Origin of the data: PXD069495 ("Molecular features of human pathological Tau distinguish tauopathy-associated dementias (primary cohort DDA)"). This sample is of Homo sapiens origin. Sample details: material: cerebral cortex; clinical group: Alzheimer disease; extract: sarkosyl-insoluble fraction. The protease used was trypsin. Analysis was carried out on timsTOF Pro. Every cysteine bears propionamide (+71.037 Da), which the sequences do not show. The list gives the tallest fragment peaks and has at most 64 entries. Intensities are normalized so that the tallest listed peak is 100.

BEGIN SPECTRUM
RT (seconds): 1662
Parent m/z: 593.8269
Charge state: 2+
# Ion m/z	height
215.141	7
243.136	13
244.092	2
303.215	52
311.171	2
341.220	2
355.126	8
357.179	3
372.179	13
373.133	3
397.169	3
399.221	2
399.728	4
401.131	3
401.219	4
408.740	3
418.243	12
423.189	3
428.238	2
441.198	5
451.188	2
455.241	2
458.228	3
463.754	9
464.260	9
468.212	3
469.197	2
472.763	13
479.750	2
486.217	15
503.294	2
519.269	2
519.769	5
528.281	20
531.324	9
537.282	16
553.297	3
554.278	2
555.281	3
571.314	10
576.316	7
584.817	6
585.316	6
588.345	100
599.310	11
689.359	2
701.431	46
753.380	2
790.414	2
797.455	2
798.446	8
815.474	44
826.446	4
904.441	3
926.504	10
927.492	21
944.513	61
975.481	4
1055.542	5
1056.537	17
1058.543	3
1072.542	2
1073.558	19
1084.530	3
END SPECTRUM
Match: LEENLGIDKR - 99%
Elemental formula: C50H87N15O18 | Calculated mass: 1185.6354 Da | Error: +3.3 ppm | Explained intensity: 88% | Bond coverage: 8 of 9 | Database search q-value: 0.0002 | From protein: Excitatory amino acid transporter 2 (SLC1A2, P43004) | Location: 375-384 | Precursor neutral mass: 1185.639 Da | Cleavage: one end was not made by the enzyme | Order not shown by the fragments: K9-R10
Peak labels: 215.141 = a2, 243.136 = b2, 244.092 = int(EN), 303.215 = y2, 355.126 = int(EEN-H2O), 357.179 = int(ENL), 372.179 = b3, 373.133 = int(EEN), 399.728 = y7-NH3^2, 401.219 = y3-NH3, 418.243 = y3, 458.228 = a4, 463.754 = y8-H2O^2, 464.260 = y8-H2O^2 13C, 468.212 = b4-H2O, 469.197 = b4-NH3, 472.763 = y8^2, 486.217 = b4, 528.281 = y9-H2O^2, 531.324 = y4, 537.282 = y9^2, 571.314 = y5-NH3, 584.817 = precursor-H2O^2, 585.316 = precursor-NH3^2, 588.345 = y5, 599.310 = b5, 701.431 = y6, 797.455 = y7-H2O, 798.446 = y7-NH3, 815.474 = y7, 926.504 = y8-H2O, 927.492 = y8-NH3, 944.513 = y8, 1055.542 = y9-H2O, 1056.537 = y9-NH3, 1073.558 = y9